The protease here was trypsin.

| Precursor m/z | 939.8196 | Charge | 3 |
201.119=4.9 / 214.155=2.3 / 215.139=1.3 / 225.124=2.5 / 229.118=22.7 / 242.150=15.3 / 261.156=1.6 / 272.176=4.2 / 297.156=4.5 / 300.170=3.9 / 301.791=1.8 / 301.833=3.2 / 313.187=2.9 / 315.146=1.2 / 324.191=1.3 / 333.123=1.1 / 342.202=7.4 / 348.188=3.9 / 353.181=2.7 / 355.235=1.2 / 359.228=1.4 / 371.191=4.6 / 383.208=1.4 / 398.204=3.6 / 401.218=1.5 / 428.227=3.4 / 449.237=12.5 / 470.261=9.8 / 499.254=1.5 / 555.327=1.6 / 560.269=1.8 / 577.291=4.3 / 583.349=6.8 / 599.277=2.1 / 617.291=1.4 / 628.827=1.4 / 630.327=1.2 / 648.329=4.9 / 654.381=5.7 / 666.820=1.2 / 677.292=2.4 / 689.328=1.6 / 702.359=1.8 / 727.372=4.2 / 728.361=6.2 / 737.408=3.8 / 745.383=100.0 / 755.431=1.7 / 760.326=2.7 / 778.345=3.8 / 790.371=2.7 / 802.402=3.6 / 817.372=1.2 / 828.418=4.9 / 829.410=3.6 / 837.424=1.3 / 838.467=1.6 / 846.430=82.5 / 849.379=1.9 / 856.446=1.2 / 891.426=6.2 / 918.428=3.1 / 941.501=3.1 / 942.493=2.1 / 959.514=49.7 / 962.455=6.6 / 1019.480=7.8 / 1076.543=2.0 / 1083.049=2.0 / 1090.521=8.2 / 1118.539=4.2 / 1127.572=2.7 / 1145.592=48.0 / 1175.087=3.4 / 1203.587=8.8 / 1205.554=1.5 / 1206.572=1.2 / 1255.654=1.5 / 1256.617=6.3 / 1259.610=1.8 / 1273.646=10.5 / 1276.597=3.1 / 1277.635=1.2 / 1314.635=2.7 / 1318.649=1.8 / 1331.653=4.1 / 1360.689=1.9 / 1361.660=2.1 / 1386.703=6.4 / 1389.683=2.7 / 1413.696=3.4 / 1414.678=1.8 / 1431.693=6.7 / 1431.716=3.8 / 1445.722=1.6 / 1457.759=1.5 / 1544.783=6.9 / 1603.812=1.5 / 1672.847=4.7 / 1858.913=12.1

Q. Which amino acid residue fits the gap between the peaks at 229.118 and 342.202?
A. They sit 113.084 apart, and that matches leucine or isoleucine (L/I) (residue mass 113.084).

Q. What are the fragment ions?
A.
261.156: y2 +NK
348.188: y3 +S
449.237: y4 +T
225.124: y4²⁺
577.291: y5 +Q
648.329: y6 +A
745.383: y7 +P
846.430: y8 +T
959.514: y9 +L
1145.592: y10 +W
1273.646: y11 +Q
1457.759: y13 +AL
229.118: b2 +VE
342.202: b3 +I
470.261: b4 +Q
583.349: b5 +L
654.381: b6 +A
755.431: b7 +T
1259.610: b11
630.327: b11²⁺
1360.689: b12 +T
1431.716: b13 +A
1544.783: b14 +L
1672.847: b15 +Q
1858.913: b16 +W
560.269: y5-NH3
727.372: y7-H2O
728.361: y7-NH3
828.418: y8-H2O
829.410: y8-NH3
941.501: y9-H2O
942.493: y9-NH3
1127.572: y10-H2O
1255.654: y11-H2O
1256.617: y11-NH3
628.827: y11-NH3²⁺
324.191: b3-H2O
737.408: b7-H2O
838.467: b8-H2O
1413.696: b13-H2O
1414.678: b13-NH3
1076.543: b19-H2O²⁺
214.155: IQ-CO internal
215.139: LT internal
242.150: IQ internal
272.176: WL-CO internal
297.156: PAQ internal
300.170: WL internal
313.187: QLA internal
315.146: QW internal
333.123: C(cam)TA internal
353.181: EIQ-H2O internal
355.235: IQL internal
371.191: EIQ internal
383.208: WLT-H2O internal
398.204: TPAQ internal
401.218: WLT internal
428.227: LQW internal
599.277: PAQTSN internal

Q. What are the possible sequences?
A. VEIQLATTDKC(cam)TALQWLTPAQTSNK (prob. 99%)

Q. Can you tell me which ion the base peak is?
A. mz=745.383; ion=y7; description=the last 7 residues (PAQTSNK), charge 1+

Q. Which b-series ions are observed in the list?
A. b2, b3, b4, b5, b6, b7, b11, b12, b13, b14, b15 and b16.

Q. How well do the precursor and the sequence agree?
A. A theoretical m/z of 939.8199 puts the error at -0.3 ppm.

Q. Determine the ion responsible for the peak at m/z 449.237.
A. For m/z 449.237, the assignment is y4: the last 4 residues (TSNK), charge 1+.